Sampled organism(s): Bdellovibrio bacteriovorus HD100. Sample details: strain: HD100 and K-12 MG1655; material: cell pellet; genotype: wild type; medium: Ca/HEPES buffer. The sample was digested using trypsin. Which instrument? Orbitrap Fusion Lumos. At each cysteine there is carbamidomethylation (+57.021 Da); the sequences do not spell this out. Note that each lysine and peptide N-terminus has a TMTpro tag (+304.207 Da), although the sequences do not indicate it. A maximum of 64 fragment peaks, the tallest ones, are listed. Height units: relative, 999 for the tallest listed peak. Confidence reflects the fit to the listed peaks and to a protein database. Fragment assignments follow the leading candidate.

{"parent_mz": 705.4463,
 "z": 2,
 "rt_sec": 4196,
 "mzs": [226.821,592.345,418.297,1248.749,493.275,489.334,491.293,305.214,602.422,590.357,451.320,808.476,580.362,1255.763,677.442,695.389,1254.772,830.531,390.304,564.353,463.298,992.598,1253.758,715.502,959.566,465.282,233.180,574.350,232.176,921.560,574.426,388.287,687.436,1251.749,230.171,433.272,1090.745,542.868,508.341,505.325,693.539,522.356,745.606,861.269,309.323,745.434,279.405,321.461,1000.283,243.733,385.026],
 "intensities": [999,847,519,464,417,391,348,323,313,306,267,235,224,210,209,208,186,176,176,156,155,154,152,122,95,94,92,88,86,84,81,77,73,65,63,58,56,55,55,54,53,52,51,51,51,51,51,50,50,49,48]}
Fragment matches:
  305.214 cleaved tag
  390.304 a1
  418.297 b1
  451.320 y1
  489.334 b2
  574.426 a3
  580.362 y2
  602.422 b3
  695.389 y3
  715.502 b4
  808.476 y4
  830.531 b5
  921.560 y5
  959.566 b6
  992.598 y6
Rank 1: IAIIDEK
Reliability: about even, 50%
Could also be: IALLDEK (about even, 50%)